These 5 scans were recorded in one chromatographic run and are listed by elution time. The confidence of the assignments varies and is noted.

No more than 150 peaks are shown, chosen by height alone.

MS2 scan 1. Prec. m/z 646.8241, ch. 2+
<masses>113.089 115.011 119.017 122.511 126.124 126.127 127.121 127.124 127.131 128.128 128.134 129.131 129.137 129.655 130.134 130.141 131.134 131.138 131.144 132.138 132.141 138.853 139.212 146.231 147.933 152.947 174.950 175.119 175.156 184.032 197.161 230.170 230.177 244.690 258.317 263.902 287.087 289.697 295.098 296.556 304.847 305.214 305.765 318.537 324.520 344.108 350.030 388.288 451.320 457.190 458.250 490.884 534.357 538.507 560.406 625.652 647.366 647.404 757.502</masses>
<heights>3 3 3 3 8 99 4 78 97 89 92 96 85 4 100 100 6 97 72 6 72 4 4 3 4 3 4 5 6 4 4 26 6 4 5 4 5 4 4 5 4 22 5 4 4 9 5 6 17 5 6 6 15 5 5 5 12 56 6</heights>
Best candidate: none found

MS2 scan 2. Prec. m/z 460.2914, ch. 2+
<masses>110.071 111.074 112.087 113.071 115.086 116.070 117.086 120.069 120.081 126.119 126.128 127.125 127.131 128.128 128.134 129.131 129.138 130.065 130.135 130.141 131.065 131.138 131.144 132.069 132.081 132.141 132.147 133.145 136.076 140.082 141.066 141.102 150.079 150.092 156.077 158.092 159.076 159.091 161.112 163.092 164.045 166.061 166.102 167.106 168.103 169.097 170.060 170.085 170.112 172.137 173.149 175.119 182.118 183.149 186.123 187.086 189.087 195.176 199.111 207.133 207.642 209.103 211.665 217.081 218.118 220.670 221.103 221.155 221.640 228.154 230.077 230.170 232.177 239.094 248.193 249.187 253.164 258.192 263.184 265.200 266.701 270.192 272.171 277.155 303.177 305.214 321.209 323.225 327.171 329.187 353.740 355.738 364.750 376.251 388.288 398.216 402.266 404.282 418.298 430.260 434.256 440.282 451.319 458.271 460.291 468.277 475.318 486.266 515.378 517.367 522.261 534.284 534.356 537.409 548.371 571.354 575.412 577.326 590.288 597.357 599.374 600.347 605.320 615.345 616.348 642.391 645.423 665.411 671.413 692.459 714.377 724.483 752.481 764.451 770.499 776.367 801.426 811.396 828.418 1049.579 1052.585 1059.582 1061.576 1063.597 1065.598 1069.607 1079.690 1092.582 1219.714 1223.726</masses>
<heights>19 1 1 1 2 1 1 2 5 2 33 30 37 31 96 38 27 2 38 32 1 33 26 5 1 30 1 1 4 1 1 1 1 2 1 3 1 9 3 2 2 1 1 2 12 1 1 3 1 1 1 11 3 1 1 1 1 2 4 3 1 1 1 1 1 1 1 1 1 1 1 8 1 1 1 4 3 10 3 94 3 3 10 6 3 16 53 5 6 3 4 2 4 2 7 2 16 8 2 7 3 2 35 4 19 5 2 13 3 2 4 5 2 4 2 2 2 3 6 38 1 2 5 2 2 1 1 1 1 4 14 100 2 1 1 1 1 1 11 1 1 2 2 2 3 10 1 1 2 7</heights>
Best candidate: unassigned

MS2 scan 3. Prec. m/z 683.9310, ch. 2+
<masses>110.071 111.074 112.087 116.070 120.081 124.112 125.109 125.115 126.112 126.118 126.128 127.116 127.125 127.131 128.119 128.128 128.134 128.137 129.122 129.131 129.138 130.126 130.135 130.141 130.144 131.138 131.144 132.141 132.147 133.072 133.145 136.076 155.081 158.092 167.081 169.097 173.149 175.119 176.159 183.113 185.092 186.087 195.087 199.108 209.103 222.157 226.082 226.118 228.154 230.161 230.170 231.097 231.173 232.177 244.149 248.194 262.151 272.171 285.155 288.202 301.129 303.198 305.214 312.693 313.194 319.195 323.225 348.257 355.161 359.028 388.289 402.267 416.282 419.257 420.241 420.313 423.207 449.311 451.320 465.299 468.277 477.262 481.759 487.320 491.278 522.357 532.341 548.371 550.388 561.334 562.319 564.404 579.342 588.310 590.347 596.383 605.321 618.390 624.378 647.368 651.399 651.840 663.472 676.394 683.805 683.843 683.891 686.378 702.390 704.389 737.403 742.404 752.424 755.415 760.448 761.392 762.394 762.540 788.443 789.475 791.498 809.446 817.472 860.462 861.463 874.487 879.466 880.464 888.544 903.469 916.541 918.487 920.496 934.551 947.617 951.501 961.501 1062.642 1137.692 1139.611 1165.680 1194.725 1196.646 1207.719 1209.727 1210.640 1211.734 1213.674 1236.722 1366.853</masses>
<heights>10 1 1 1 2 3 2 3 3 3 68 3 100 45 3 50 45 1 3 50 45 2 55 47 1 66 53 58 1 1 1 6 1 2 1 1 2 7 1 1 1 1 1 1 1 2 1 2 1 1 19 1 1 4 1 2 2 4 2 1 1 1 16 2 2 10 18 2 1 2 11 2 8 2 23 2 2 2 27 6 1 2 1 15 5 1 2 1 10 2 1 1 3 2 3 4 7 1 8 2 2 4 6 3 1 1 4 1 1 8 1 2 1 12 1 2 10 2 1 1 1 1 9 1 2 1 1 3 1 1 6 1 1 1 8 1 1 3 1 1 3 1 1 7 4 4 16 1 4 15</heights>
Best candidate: no confident match

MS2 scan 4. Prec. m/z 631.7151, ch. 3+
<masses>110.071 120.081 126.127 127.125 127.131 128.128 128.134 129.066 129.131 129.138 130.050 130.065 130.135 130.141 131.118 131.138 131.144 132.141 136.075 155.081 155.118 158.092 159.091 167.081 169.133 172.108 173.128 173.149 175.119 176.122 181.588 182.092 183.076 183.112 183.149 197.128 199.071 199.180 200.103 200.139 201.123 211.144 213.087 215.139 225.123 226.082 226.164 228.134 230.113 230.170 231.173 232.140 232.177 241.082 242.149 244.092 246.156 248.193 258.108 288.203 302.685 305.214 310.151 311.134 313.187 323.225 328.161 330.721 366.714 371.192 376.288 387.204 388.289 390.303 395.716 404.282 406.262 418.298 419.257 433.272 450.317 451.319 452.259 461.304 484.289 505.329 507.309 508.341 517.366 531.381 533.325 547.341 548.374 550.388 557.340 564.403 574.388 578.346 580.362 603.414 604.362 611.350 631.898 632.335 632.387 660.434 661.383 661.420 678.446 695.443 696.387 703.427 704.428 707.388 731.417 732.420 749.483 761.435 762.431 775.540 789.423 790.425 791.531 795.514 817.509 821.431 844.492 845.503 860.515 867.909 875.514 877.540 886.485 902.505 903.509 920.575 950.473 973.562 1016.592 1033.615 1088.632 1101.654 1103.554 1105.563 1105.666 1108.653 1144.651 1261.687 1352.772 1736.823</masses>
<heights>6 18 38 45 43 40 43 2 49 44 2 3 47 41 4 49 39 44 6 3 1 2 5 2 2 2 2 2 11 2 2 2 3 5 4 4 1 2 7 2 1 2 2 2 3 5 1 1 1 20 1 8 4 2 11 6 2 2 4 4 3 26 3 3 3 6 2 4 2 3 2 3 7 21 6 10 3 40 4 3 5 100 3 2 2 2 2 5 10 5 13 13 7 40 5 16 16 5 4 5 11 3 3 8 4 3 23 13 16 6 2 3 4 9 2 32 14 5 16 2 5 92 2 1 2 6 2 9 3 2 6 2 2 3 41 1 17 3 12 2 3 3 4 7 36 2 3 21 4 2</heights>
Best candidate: (+304.21)-LENEILQAQVK(+304.21), probability 0.99
Chemical formula: C72[13C]14H147N17[15N]4O25
Calculated monoisotopic mass: 1892.1228 Da
Protein match: Retrotransposon Gag-like protein 3 (Rtl3, Q6P1Y1)
Fragment annotation: [(126.127, "reporter ion"), (127.125, "reporter ion"), (127.131, "reporter ion"), (128.128, "reporter ion"), (128.134, "reporter ion"), (129.131, "reporter ion"), (129.138, "reporter ion"), (130.135, "reporter ion"), (130.141, "reporter ion"), (131.138, "reporter ion"), (131.144, "reporter ion"), (132.141, "reporter ion"), (172.108, "internal QA-CO"), (200.103, "internal QA"), (200.139, "internal QV-CO"), (226.082, "internal EN-H2O"), (226.164, "y1(2+)"), (228.134, "internal QV"), (242.149, "internal LQ"), (244.092, "internal EN"), (305.214, "whole tag"), (313.187, "internal LQA"), (328.161, "internal QAQ"), (390.303, "a1"), (418.298, "b1"), (451.319, "y1"), (547.341, "b2"), (550.388, "y2"), (660.434, "y3-H2O"), (661.383, "b3"), (661.420, "y3-NH3"), (678.446, "y3"), (749.483, "y4"), (762.431, "a4"), (790.425, "b4"), (860.515, "y5-NH3"), (875.514, "a5"), (877.540, "y5"), (886.485, "b5-NH3"), (903.509, "b5"), (1016.592, "b6"), (1144.651, "b7")]
Probable second peptide in the scan: (+304.21)-TTAENEFVMLK(+304.21), 3+, precursor 631.02. Ions: b2 507.309, y2 564.403, b3 578.346, y3 695.443, b4 707.388, b5 821.431, b6 950.473

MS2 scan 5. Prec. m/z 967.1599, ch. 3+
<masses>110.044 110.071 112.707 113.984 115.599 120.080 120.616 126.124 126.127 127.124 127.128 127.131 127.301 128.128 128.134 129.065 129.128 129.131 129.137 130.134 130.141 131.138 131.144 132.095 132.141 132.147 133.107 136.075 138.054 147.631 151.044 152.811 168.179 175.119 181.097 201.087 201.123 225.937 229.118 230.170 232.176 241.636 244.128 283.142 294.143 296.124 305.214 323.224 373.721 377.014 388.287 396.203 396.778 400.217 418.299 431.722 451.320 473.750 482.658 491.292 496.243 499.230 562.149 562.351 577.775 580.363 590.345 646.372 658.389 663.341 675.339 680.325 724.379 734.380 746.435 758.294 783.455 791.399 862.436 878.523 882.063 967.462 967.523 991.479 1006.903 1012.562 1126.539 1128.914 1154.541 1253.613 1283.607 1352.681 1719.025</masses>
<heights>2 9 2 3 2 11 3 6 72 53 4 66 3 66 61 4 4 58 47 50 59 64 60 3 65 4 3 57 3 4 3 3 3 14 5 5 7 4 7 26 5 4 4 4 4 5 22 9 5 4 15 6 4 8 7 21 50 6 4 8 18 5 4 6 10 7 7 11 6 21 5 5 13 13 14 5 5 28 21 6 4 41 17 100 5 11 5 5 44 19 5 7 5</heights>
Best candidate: unidentified

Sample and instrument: The sample was prepared from Mus musculus. The sample: material: chondrocytes; extract: total protein (unenriched); fraction: 04. Cleavage enzyme: trypsin. Instrument: Orbitrap Fusion Lumos.